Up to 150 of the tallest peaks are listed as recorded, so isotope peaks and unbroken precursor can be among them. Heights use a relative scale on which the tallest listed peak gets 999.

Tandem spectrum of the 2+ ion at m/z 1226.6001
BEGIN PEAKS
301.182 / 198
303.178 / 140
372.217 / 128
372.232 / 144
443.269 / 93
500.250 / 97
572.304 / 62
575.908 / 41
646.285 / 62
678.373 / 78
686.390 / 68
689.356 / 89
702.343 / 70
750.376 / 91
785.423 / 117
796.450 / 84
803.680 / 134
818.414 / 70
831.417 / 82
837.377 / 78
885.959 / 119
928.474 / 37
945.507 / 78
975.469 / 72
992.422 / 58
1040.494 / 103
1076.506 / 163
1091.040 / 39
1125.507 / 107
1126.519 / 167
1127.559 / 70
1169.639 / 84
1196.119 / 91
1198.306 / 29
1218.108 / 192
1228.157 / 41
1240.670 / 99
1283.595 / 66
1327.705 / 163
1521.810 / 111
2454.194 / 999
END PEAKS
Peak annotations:
301.18  y3 +PGK
372.22  y4 +A
443.27  y5 +A
572.30  y6 +E
928.47  y9 +DQL
1169.64  y11 +QI
1240.67  y12 +A
1327.71  y13 +S
1125.51  b10
1283.60  b12 +SA
885.96  y17-NH3²⁺
1218.11  p-NH3²⁺
Match: SLFDSDLM[Oxidation]LSSAQIDQLEAAPGK (confidence 90%)
Explained intensity: 28%; Backbone bonds with an ion: 8 of 22; Taxon: Caulobacter vibrioides; Measured neutral mass: 2451.186 Da; Residues the ladder does not order: S1-S10, Q13-I14, D15-L17, P21-K23

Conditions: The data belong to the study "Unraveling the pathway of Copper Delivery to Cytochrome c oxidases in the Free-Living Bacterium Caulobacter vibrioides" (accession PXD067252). Sample organism: Caulobacter vibrioides NA1000. Sample details: strain: NA1000; material: whole cells. The proteins had been digested by trypsin. Source instrument: timsTOF Pro.